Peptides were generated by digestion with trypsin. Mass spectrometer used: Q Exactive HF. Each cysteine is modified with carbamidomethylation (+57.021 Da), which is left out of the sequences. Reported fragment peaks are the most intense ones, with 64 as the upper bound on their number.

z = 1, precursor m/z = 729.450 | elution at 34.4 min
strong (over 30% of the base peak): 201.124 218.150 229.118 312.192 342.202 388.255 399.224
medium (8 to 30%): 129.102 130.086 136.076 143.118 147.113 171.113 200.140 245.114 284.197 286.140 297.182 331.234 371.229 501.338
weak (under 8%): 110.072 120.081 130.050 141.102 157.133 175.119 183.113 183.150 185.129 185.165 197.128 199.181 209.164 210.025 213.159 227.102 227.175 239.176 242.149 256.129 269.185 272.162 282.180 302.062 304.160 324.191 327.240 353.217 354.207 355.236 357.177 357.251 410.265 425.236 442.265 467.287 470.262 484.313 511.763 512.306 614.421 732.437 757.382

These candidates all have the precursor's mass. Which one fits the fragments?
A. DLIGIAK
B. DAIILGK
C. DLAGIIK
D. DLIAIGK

Result: A, DLIGIAK.

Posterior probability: 99%
Fragment annotation:
| m/z | ion |
|---|---|
| 129.102 | y(1)-H2O |
| 143.118 | int. IG-CO |
| 147.113 | y(1) |
| 157.133 | int. IA-CO |
| 171.113 | int. IG |
| 185.129 | int. IA |
| 199.181 | int. LI-CO |
| 200.140 | y(2)-H2O |
| 201.124 | a(2) |
| 218.150 | y(2) |
| 227.175 | int. LI |
| 229.118 | b(2) |
| 242.149 | int. GIA |
| 284.197 | int. LIG |
| 331.234 | y(3) |
| 342.202 | b(3) |
| 355.236 | int. IGIA |
| 371.229 | y(4)-NH3 |
| 388.255 | y(4) |
| 399.224 | b(4) |
| 484.313 | y(5)-NH3 |
| 501.338 | y(5) |
| 512.306 | b(5) |
| 614.421 | y(6) |